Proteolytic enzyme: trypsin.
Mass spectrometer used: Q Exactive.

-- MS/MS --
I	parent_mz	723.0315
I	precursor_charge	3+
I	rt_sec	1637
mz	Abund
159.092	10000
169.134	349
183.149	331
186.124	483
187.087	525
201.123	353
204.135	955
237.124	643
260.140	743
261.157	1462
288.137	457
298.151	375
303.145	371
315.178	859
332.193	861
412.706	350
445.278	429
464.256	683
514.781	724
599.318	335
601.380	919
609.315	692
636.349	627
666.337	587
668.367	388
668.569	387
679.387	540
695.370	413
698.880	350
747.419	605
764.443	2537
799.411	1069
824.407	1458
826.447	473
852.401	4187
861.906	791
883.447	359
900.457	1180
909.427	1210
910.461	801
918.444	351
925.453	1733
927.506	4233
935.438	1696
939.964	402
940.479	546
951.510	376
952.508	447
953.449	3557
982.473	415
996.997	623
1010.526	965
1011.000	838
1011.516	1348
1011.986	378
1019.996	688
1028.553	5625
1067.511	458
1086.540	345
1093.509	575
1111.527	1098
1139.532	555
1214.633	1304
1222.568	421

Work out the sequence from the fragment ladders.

Precursor (3+) at m/z 723.0315: neutral mass 2166.073 Da.

The y series is read from the C-terminus and starts from water plus a proton (19.018):
y2 204.135: +185.117 = a gap that fits G + K (order open)
y3 261.157: +57.022 = G
y4 332.193: +71.036 = A
y5 445.278: +113.085 = L/I
y6 601.380: +156.102 = R
y7 764.443: +163.063 = Y
y8 927.506: +163.063 = Y
y9 1028.553: +101.047 = T
y10 1214.633: +186.080 = W
Gap from the last y ion to MH+: 952.45 = residues not identified by this step

Here is the b series, read from the N-terminus and starting from a proton (1.007):
b 315.178: +314.171 = a gap that fits K + W (order open)
b 609.315: +294.137 = tentatively F + F
b 666.337: +57.022 = G
b 852.401: +186.064 = a gap that fits W, or A + D, or E + G (order open)
b 953.449: +101.048 = T
b 1139.532: +186.083 = W

Partial sequence: <gap 314.171><gap 294.137>G<gap 186.064>TWTYYRLAG<gap 185.117>. Leu and Ile weigh the same, so both are written L.

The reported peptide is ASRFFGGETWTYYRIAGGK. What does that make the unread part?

314.171 = ASR (calculated 314.170)
294.137 = FF (calculated 294.137)
186.064 = GE (calculated 186.064)
185.117 = GK (calculated 185.116)
Its calculated mass is 2166.065 Da, and the precursor gives 2166.073.

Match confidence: confident
Assignments: 159.09 [immonium W], 186.12 [y2-H2O], 204.14 [y2], 260.14 [internal TW-CO], 261.16 [y3], 288.14 [internal TW], 298.15 [b3-NH3], 315.18 [b3], 332.19 [y4], 445.28 [y5], 464.26 [y8²⁺], 514.78 [y9²⁺], 601.38 [y6], 609.32 [b5], 666.34 [b6], 747.42 [y7-NH3], 764.44 [y7], 824.41 [a8], 852.40 [b8], 861.91 [b14²⁺], 918.44 [b15²⁺], 925.45 [a9], 927.51 [y8], 935.44 [b9-H2O], 953.45 [b9], 982.47 [b17²⁺], 1028.55 [y9], 1111.53 [a10], 1139.53 [b10], 1214.63 [y10], 1222.57 [b11-H2O]